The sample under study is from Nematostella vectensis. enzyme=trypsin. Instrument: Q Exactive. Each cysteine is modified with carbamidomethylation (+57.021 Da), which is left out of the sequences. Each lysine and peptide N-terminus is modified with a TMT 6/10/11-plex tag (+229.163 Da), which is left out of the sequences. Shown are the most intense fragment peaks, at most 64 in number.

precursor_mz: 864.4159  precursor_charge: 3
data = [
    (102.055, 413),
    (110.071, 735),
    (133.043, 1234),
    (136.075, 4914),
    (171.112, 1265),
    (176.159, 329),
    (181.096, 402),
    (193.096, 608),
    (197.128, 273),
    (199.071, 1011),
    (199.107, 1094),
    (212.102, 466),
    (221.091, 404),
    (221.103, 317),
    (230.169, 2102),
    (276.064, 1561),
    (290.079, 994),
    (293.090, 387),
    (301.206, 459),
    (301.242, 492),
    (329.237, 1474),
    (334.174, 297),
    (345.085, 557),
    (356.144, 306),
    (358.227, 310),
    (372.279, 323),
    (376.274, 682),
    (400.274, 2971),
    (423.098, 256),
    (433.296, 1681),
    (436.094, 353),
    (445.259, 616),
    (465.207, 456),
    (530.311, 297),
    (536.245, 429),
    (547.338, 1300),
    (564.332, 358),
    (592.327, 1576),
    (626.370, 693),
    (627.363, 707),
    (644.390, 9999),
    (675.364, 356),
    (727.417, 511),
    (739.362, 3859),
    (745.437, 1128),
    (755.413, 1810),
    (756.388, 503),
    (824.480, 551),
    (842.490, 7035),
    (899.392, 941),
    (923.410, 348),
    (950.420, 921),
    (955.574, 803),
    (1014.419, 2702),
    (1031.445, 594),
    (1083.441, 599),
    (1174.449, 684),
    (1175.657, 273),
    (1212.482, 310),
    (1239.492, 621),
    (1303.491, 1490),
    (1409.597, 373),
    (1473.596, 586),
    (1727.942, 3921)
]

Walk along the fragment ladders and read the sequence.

Taking the precursor at m/z 864.4159 with its charge of 3+, we get a neutral mass of 2590.226 Da.

Here is the y series, read from the C-terminus and starting from water plus a proton (19.018):
y1 376.274: +357.256 = K(+229.16)
y2 433.296: +57.022 = G
y3 547.338: +114.042 = N
y4 644.390: +97.052 = P
y5 745.437: +101.047 = T
y6 842.490: +97.053 = P
y7 955.574: +113.084 = L/I
y9 1175.657: +220.083 = perhaps G + Y (order unknown)
Spacing between the final y ion and MH+: 1415.58 = residues left unassigned

b series, reading in from the N-terminus, initial value a proton (1.007):
b1 301.206: +300.199 = A with the terminal +229.16
b2 358.227: +57.021 = G
b3 445.259: +87.032 = S
b4 592.327: +147.068 = F
b5 739.362: +147.035 = M(+15.99)
b6 899.392: +160.030 = C(+57.02)
b7 1014.419: +115.027 = D
b8 1174.449: +160.030 = C(+57.02)
b9 1303.491: +129.042 = E
b11 1473.596: +170.105 = perhaps A + V, or G + L/I (order unknown)

From b 1303.491, y 1175.657 and the neutral mass: 113.09 = L/I
From b 1473.596, y 1175.657 and the neutral mass: 57.01 = G
From b 1473.596, y 955.574 and the neutral mass: 163.07 = Y

The matching sequence is AGSFM(+15.99)CDCEIGYLPTPNGK, which has a calculated mass of 2590.227 Da. Caveat: nothing in these steps tells L from I.

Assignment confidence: 99%
Peak annotations: 376.274: y1; 433.296: y2; 547.338: y3; 644.390: y4; 745.437: y5; 842.490: y6; 955.574: y7; 1175.657: y9; 301.206: b1; 358.227: b2; 445.259: b3; 592.327: b4; 739.362: b5; 899.392: b6; 1014.419: b7; 1174.449: b8; 1303.491: b9; 1473.596: b11; 530.311: y3-NH3; 627.363: y4-NH3; 824.480: y6-H2O; 675.364: b5-CH4SO; 950.420: b7-CH4SO; 1239.492: b9-CH4SO; 1409.597: b11-CH4SO; 564.332: a4; 171.112: internal IG; 181.096: internal PT-H2O; 193.096: internal GY-CO; 199.107: internal PT; 212.102: internal PN; 221.091: internal GY; 276.064: internal CD; 290.079: internal CE; 334.174: internal IGY; 423.098: internal M(+15.99)CD; 436.094: internal CDC; 102.055: imm(E); 133.043: imm(C(cam)); 136.075: imm(Y); 230.169: whole tag